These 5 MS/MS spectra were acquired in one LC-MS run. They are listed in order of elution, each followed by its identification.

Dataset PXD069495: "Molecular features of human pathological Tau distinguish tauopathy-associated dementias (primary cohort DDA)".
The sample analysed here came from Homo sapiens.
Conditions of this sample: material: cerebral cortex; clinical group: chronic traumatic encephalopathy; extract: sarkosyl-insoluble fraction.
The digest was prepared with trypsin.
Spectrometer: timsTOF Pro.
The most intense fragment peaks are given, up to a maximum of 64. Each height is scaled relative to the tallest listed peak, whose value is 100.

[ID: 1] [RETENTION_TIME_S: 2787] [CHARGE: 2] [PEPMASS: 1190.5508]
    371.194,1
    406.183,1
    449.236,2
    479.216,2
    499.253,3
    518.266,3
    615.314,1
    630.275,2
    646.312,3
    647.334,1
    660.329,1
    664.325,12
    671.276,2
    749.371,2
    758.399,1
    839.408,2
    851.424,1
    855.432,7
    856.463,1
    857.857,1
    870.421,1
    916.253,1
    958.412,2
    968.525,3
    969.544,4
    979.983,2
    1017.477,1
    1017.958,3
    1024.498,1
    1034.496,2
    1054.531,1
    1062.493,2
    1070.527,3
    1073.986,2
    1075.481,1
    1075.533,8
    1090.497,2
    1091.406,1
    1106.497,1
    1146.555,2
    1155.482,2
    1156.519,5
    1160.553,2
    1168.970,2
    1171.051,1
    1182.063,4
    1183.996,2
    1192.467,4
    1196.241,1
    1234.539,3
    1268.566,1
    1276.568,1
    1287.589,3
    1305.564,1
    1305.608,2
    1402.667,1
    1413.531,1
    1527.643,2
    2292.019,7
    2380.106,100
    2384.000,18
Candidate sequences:
  SLFTSQPSGEAEAPQTTDSPTTK [highly likely]
PTMs: none | Matched intensity: 58% | Backbone bonds with an ion: 8 of 22 | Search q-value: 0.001 | Protein's organism: Homo sapiens | Observed mass: 2379.087 Da
Peak assignments: 749.37 (y7); 1075.53 (y10); 1146.56 (y11); 1090.50 (y21^2+); 449.24 (b4); 664.33 (b6); 1034.50 (b10); 1234.54 (b12); 1305.61 (b13); 1402.67 (b14); 518.27 (b5-H2O); 646.31 (b6-H2O); 1287.59 (b13-H2O); 1182.06 (precursor-NH3^2+); 2380.11 (precursor)

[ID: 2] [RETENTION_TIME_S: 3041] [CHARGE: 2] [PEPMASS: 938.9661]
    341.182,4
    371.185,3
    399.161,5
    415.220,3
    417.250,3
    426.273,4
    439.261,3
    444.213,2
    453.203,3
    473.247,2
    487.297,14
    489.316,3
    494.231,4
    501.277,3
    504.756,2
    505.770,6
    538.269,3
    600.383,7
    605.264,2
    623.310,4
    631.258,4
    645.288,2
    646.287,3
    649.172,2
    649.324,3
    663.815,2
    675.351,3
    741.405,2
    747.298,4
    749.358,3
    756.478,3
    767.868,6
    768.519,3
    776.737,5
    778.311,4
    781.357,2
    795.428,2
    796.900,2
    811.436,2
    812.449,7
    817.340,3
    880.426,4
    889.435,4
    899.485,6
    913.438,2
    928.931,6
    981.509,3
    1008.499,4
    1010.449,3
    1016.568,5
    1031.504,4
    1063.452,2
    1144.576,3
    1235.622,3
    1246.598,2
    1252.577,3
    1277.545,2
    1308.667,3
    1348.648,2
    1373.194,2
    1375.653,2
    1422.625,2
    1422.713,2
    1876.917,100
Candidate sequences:
  VMLEGDSEEMGVIPSKR [highly likely]
PTMs: none | Matched intensity: 45% | Backbone bonds with an ion: 7 of 16 | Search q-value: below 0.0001 | Protein's organism: Homo sapiens | Observed mass: 1875.918 Da
Peak assignments: 487.30 (y4); 600.38 (y5); 756.48 (y7); 1016.57 (y9); 889.44 (y16^2+); 473.25 (b4); 645.29 (b6); 1277.55 (b12); 880.43 (y16-H2O^2+); 1876.92 (precursor)

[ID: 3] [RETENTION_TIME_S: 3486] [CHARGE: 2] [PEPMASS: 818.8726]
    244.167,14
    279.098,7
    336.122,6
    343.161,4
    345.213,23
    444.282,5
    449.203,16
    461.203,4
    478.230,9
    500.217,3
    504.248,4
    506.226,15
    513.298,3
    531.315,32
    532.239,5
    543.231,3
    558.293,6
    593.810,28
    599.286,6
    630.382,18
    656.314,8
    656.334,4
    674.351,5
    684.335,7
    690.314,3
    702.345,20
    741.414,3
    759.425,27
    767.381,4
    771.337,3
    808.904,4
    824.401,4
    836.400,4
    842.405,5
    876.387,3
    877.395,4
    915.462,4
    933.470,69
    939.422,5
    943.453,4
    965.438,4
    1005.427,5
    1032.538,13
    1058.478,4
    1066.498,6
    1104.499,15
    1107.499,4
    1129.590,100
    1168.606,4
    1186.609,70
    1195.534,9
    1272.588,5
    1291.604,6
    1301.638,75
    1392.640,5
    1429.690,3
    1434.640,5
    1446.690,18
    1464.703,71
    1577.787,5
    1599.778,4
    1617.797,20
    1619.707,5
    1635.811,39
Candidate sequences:
  ANQQETEMFYFTK [highly likely]
PTMs: none | Matched intensity: 3% | Backbone bonds with an ion: 5 of 12 | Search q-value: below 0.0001 | Protein's organism: Homo sapiens | Observed mass: 1635.731 Da
Peak assignments: 558.29 (y4); 836.40 (y6); 965.44 (y7); 1066.50 (y8); 1195.53 (y9)

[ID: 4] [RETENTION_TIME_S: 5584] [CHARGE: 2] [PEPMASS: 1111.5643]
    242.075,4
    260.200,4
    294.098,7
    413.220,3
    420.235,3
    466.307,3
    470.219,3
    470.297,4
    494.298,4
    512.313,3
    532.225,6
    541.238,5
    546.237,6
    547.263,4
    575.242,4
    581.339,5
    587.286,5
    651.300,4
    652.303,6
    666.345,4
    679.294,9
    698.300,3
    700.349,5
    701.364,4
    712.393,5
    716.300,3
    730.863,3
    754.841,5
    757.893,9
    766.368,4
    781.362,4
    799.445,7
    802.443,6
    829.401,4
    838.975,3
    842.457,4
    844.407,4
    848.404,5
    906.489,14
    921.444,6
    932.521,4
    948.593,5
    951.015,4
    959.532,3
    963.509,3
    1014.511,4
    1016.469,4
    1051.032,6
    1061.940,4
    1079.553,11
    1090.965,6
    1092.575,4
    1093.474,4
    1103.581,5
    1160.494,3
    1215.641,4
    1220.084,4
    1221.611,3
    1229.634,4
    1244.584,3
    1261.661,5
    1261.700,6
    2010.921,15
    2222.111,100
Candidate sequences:
  M(+15.99)C(+71.04)PIFQISNVTGENLDLLK [highly likely]
PTMs: oxidation on M1 and propionamide on C2 | Matched intensity: 35% | Backbone bonds with an ion: 5 of 18 | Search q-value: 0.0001 | Protein's organism: Homo sapiens | Observed mass: 2221.114 Da
Peak assignments: 260.20 (y2); 1215.64 (y11); 951.02 (y17^2+); 532.23 (b4); 679.29 (b5); 470.30 (y4-H2O); 294.10 (a2); 651.30 (a5); 2222.11 (precursor)

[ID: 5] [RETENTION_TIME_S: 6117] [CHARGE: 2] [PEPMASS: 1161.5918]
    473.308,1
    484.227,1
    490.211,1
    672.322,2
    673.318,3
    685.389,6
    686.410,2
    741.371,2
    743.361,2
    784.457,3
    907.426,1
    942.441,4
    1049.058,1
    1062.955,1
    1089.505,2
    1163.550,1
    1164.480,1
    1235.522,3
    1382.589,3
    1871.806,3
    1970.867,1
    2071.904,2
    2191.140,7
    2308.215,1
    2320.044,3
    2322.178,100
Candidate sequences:
  MPPSASAVDFFQLFVPDNVLK [highly likely]
PTMs: none | Matched intensity: 76% | Backbone bonds with an ion: 6 of 20 | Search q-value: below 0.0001 | Protein's organism: Homo sapiens | Observed mass: 2321.169 Da
Peak assignments: 473.31 (y4); 685.39 (y6); 784.46 (y7); 2191.14 (y20); 484.23 (b5); 741.37 (b8); 2322.18 (precursor)